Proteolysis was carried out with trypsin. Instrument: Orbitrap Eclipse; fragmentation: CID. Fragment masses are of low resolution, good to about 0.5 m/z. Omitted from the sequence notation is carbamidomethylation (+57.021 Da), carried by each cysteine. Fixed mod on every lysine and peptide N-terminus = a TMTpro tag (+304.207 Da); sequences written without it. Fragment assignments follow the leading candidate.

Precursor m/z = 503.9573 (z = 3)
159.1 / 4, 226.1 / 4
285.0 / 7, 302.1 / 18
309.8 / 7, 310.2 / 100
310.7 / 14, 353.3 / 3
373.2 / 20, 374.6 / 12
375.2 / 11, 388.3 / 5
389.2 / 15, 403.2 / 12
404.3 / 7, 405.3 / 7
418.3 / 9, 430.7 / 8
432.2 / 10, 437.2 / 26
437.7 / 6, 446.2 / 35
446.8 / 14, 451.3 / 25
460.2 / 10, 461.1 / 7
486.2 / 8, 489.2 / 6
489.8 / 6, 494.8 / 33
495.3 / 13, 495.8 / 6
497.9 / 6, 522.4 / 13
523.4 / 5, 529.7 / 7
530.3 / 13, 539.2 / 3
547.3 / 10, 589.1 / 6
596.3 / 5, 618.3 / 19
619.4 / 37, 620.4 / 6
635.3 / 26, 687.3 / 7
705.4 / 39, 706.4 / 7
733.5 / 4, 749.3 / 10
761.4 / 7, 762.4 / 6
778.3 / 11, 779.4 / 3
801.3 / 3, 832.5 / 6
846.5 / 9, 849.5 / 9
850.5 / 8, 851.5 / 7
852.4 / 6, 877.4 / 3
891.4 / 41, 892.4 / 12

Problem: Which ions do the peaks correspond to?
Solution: 159.1 imm(W) | 226.1 y1 2+ | 310.2 y3 2+ | 437.2 b5-H2O 2+ | 446.2 b5 2+ | 451.3 y1 | 494.8 b6 2+ | 522.4 y2 | 523.4 y2 iso1 | 530.3 b2-H2O or b7 2+ | 619.4 y3 | 620.4 y3 iso1 | 635.3 a3 | 778.3 b4 | 779.4 b4 iso1 | 891.4 b5 | 892.4 b5 iso1

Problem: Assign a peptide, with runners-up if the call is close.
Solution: WGDDIPAK
How sure: 98%

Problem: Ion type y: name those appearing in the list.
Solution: y1, y2 and y3.

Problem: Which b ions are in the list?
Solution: b4, b5 and b6.